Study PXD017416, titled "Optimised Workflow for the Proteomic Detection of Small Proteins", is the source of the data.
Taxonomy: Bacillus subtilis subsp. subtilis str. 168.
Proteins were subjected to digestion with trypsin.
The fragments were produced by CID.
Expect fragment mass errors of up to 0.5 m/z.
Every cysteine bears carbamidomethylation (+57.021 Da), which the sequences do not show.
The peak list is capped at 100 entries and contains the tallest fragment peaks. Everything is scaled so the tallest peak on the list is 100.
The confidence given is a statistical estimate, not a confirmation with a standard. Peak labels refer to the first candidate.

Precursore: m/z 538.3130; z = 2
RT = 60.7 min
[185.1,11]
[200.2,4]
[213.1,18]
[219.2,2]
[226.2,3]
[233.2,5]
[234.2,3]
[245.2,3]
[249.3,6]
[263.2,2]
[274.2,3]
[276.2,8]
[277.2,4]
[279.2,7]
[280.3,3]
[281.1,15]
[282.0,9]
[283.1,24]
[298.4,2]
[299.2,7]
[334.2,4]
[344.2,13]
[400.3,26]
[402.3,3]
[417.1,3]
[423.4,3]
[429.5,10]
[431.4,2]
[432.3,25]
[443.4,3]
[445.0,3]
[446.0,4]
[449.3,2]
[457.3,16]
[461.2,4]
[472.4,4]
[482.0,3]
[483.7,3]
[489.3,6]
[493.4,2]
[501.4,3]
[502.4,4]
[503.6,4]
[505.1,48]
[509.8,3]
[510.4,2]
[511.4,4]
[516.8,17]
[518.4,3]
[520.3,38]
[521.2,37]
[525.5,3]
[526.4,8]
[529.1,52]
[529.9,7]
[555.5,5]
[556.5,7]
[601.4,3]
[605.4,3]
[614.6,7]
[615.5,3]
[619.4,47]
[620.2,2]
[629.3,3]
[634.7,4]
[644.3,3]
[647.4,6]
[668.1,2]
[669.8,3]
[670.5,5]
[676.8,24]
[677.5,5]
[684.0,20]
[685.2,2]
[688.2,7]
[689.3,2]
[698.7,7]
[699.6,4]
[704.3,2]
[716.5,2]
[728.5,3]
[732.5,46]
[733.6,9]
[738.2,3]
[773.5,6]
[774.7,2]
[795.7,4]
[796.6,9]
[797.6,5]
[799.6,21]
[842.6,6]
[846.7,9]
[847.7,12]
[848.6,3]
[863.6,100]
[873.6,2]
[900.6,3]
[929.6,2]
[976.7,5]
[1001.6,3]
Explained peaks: 234.2 y2 +SK, 520.3 y5 +NTA, 619.4 y6 +V, 732.5 y7 +I, 863.6 y8 +M, 432.3 y8 2+, 213.1 b2 +VL, 344.2 b3 +M, 457.3 b4 +I, 670.5 b6 +VN, 842.6 b8 +TA, 929.6 b9 +S, 601.4 y6-H2O, 185.1 a2, 429.5 a4, 529.1 parent-H2O 2+, 733.6 y7 iso1
Sequences that fit:
  VLMIVNTASK: near certain
Elemental formula: C47H86N12O14S; Theoretical neutral mass: 1074.6107 Da; Matched intensity: 43%; Cleavages seen: 7 of 9; From protein: Glutathione peroxidase homolog BsaA (bsaA, P52035); Protein positions: 25-34; Taxon: Bacillus subtilis; Precursor neutral mass: 1074.611 Da; Order taken from the database: V1-L2, T7-A8